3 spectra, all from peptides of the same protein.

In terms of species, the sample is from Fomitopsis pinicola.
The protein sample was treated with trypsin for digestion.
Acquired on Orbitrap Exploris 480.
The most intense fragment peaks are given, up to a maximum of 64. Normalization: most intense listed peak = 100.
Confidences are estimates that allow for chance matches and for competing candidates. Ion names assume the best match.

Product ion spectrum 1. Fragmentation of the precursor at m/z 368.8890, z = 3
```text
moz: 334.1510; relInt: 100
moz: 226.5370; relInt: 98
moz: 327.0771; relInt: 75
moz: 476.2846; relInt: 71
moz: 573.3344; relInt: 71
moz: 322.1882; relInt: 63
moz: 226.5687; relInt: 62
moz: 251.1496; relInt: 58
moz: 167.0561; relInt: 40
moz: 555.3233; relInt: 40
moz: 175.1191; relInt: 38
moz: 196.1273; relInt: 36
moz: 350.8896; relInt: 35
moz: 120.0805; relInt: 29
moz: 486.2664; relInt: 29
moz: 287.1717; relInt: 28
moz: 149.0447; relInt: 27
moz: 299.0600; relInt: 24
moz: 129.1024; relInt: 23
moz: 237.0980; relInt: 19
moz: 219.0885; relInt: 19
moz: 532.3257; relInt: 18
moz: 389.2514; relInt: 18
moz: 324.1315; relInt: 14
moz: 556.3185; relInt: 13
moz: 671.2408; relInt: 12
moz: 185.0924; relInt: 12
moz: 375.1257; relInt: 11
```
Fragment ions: y1 175.1191; y3 389.2514; y4 476.2846; y5 573.3344; y5(2+) 287.1717; b2 251.1496; b3 322.1882; b5 532.3257; y5-H2O 555.3233
Hits: {"LHAPLPSTLR": "99%"}

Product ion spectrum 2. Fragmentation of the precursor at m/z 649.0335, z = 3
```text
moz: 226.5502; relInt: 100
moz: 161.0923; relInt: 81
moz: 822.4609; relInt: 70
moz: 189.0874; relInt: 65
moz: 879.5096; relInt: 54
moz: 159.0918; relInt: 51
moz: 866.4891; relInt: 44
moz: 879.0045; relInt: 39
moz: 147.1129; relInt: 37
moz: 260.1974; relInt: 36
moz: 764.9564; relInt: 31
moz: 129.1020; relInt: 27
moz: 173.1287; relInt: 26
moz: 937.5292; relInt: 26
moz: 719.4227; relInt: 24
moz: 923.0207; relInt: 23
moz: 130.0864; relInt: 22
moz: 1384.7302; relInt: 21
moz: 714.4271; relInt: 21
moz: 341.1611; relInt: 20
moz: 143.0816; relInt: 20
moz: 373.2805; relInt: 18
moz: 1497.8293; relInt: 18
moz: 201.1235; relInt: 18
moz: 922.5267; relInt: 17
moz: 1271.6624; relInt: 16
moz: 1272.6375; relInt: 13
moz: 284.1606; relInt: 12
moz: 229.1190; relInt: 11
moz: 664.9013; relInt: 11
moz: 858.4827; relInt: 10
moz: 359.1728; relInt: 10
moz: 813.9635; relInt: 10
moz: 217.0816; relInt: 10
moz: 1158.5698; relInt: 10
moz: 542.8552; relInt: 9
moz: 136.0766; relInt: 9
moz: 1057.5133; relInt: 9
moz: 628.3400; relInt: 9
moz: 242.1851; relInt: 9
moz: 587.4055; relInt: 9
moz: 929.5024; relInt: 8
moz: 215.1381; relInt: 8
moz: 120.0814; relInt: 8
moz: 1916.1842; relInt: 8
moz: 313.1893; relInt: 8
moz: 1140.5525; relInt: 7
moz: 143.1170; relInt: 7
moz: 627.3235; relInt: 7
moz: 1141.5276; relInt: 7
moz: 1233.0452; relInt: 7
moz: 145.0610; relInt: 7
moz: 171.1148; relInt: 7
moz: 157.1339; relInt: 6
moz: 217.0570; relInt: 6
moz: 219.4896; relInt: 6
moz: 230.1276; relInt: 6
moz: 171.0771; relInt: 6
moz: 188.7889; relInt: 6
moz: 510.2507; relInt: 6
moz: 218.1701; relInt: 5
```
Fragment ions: y1 147.1129; y2 260.1974; y3 373.2805; y5 587.4055; y9(2+) 542.8552; y11(2+) 664.9013; y12(2+) 714.4271; y13(2+) 764.9564; y14(2+) 822.4609; y15(2+) 879.0045; y16(2+) 922.5267; b2 189.0874; y1-H2O 129.1020; y1-NH3 130.0864; y2-H2O 242.1851; y14-NH3(2+) 813.9635; b2-H2O 171.0771; b3-H2O 284.1606; a2 161.0923; SL-CO internal 173.1287; SL internal 201.1235; LT internal 215.1381; DT internal 217.0816; LD internal 229.1190; y15(2+) isotope 879.5096; y16(2+) isotope 923.0207
Hits: {"TSLDTVEDRDLLTLLLK": "99%"}
Another precursor seems to contribute: ATWAFAGFVLGR (2+), giving b3 359.1728; y7 719.4227; y8 866.4891; y9 937.5292

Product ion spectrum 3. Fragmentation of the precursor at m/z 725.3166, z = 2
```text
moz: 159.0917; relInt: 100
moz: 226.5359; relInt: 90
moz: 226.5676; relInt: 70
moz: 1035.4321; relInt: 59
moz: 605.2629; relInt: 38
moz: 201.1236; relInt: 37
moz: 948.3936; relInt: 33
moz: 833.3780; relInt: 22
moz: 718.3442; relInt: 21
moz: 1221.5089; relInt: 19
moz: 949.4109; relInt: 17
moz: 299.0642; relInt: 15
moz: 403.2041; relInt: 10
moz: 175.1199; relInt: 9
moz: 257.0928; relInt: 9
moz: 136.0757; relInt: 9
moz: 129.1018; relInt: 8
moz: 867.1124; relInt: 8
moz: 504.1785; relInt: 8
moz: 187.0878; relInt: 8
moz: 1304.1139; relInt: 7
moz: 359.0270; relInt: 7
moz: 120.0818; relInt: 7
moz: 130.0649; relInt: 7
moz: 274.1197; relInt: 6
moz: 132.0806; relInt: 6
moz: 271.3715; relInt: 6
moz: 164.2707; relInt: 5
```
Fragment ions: y1 175.1199; y4 403.2041; y6 605.2629; y7 718.3442; y8 833.3780; y9 948.3936; y10 1035.4321; y11 1221.5089; a2 201.1236; WS internal 274.1197; imm W 159.0917
Hits: {"DIWSDDISDNGGR": "99%"}

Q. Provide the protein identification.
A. Cytochrome P450 (FOMPIDRAFT_1163803, S8E8C6, Fomitopsis schrenkii).

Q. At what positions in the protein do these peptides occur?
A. DIWSDDISDNGGR (145-157), TSLDTVEDRDLLTLLLK (267-283), LHAPLPSTLR (368-377).

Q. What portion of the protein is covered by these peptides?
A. 40/529 residues (8%).